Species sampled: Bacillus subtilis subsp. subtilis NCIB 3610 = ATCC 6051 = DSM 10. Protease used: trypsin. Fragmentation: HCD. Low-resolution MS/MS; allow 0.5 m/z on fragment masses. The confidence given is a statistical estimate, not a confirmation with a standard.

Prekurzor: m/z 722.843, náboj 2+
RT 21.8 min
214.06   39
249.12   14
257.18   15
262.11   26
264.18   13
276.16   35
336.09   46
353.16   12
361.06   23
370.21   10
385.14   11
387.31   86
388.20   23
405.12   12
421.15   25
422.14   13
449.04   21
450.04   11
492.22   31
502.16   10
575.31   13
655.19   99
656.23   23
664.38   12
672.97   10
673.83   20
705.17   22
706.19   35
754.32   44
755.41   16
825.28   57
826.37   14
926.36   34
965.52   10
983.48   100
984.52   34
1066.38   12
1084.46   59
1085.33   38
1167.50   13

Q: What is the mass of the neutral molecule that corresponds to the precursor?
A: Take the m/z, subtract 1.00728, multiply what remains by 2, and you get 1443.671 Da.

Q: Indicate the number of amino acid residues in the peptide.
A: 13 residues in total.

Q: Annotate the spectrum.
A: 276.16 (y(2)); 405.12 (y(3)); 492.22 (y(4)); 655.19 (y(5)); 754.32 (y(6)); 825.28 (y(7)); 926.36 (y(8)); 983.48 (y(9)); 1084.46 (y(10)); 214.06 (b(2)); 361.06 (b(3)); 1066.38 (y(10)-H2O); 664.38 (y(12)-H2O++); 502.16 (b(5)-NH3); 656.23 (y(5) M+1); 755.41 (y(6) M+1); 826.37 (y(7) M+1); 984.52 (y(9) M+1); 1085.33 (y(10) M+1)

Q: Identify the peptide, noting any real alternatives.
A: VNM(ox)TGTAVYSETR
Confidence in the match: almost certain, 99%

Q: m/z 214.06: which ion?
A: m/z 214.06 is b(2): the first 2 residues (VN), charge 1+.

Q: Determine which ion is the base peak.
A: m/z 983.48 = y(9); the last 9 residues (GTAVYSETR), charge 1+.

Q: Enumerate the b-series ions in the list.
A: b2 and b3.